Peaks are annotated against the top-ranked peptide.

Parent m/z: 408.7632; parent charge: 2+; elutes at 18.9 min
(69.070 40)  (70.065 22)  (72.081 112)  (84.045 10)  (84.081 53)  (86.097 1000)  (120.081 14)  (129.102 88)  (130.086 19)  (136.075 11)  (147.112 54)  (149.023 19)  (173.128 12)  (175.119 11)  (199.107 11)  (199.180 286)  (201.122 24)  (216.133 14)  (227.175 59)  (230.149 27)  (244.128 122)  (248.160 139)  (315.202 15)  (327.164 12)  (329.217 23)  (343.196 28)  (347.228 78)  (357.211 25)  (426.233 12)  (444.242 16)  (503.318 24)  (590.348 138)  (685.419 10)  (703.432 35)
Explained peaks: 147.11 [y1] | 248.16 [y2] | 347.23 [y3] | 503.32 [y5] | 590.35 [y6] | 703.43 [y7] | 227.18 [b2] | 129.10 [y1-18] | 130.09 [y1-17] | 230.15 [y2-18] | 329.22 [y3-18] | 685.42 [y7-18] | 199.18 [a2] | 173.13 [int LS-28] | 201.12 [int LS] | 244.13 [int SGV] | 343.20 [int SGVV] | 357.21 [int LSGV] | 72.08 [immonium V] | 84.08 [immonium K-17] | 86.10 [immonium L/I]
Hits:
- ILSGVVTK (prob. 99%)
Mods: none
Chemical formula: C37H69N9O11
Calculated monoisotopic mass: 815.5117 Da
Error: +0.2 ppm
Bond coverage: 6 of 7
Precursor neutral mass: 815.512 Da
Order taken from the database: G4-V5

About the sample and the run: Species: Canis lupus familiaris. Sample conditions: strain: MDCK; material: cells; genotype: FLAG-tagged ASK1 stable expression with tetracycline-inducible Scrib shRNA; extract: biotin switch, anti-FLAG immunoprecipitation of ASK1, trypsin digest. Proteolytic enzyme: trypsin. Source instrument: Q Exactive.